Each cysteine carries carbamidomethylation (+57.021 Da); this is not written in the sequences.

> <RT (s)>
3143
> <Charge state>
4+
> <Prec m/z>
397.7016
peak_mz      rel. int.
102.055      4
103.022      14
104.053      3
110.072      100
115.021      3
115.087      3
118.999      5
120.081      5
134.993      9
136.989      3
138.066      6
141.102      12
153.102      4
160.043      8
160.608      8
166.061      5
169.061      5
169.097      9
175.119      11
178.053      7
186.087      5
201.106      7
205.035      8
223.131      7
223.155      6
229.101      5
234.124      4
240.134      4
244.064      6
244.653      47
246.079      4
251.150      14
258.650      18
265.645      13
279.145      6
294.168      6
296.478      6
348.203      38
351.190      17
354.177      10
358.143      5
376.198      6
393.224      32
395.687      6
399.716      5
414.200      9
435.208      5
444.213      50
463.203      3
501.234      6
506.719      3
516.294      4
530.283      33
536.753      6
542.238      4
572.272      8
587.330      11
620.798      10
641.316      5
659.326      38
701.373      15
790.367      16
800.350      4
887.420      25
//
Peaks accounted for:
175.119 → y(1)
393.224 → y(3)
530.283 → y(4)
265.645 → y(4)^2
659.326 → y(5)
790.367 → y(6)
395.687 → y(6)^2
887.420 → y(7)
444.213 → y(7)^2
296.478 → y(7)^3
501.234 → y(8)^2
536.753 → y(9)^2
572.272 → y(10)^2
620.798 → y(11)^2
414.200 → y(11)^3
348.203 → b(3)
223.131 → b(4)^2
516.294 → b(5)
258.650 → b(5)^2
587.330 → b(6)
294.168 → b(6)^2
701.373 → b(7)
351.190 → b(7)^2
399.716 → b(8)^2
376.198 → y(3)-NH3
641.316 → y(5)-H2O
435.208 → y(7)-H2O^2
141.102 → internal-PA-CO
169.097 → internal-PA
186.087 → internal-AN
201.106 → internal-PM-CO
223.155 → internal-LH-CO
229.101 → internal-PM
240.134 → internal-PAA
251.150 → internal-LH
354.177 → internal-PAAN
358.143 → internal-PME
102.055 → immonium E
104.053 → immonium M
110.072 → immonium H
120.081 → immonium F
Top candidate: PLHPAANPMEHFAR
Match probability: 99%
Formula: C71H106N22O18S; Monoisotopic mass: 1586.7776 Da; Bond coverage: 10 of 13; Protein: Arginine-glutamic acid dipeptide repeats protein (RERE, Q9P2R6); Organism: Homo sapiens; Observed mass: 1586.777 Da; Residues the ladder does not order: P1-H3, F12-A13

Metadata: Species sampled: Homo sapiens. The study maps SUMOylation sites across the human proteome with a K0-SUMO enrichment strategy and examines co-modification with phosphorylation. U2OS cells were analysed in four replicates under control conditions and, as indicated by the CI label, after inhibition of cyclin-dependent kinases. Each sample was measured unfractionated and as seven fractions. Sample details: strain: U2OS; material: cells; extract: SUMO-modified peptides enriched; method: Q Exactive HF, unfractionated; fraction: unfractionated. Fragmentation mode: HCD.